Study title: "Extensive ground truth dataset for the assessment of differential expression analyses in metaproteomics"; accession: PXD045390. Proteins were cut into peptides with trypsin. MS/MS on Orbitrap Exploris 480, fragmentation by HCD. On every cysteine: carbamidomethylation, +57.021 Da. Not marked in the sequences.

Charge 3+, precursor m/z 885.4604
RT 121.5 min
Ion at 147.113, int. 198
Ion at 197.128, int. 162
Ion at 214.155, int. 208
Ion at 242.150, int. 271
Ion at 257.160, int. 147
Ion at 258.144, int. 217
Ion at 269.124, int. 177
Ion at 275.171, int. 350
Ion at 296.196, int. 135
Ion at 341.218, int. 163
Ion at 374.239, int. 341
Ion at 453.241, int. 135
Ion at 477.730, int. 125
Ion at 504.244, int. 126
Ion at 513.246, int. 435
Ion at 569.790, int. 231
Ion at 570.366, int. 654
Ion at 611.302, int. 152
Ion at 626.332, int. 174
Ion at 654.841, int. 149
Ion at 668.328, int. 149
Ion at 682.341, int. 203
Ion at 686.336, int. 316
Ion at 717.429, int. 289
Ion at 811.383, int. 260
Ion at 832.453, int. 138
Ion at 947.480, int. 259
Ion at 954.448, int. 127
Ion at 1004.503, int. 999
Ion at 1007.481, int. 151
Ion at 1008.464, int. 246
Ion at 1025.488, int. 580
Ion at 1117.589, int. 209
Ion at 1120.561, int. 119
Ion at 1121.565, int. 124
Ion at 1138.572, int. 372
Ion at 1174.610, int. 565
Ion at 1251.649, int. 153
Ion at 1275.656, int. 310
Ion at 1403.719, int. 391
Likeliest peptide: QLVETDPGNALLGATGLGDDFPVVQK, 0.75; or QLVESDPANALLGATGLGDDFPVVQK, 0.25
More than one peptide fits the precursor and some of the fragments.
Peak identities, taking the likeliest candidate: y1 at 147.113, y2 at 275.171, y3 at 374.239, y6 at 717.429, y7 at 832.453, y8 at 947.480, y9 at 1004.503, y10 at 1117.589, y11 at 1174.610, y12 at 1275.656, y14 at 1403.719, b2 at 242.150, b3 at 341.218, b6 at 686.336, b9 at 954.448, b10 at 1025.488, b11 at 1138.572, b12 at 1251.649, y2-H2O at 257.160, y2-NH3 at 258.144, b6-H2O at 668.328, b10-H2O at 1007.481, b10-NH3 at 1008.464, b11-H2O at 1120.561, a2 at 214.155, internal PV at 197.128, internal PGN at 269.124, internal PVV at 296.196, b11-H2O+i at 1121.565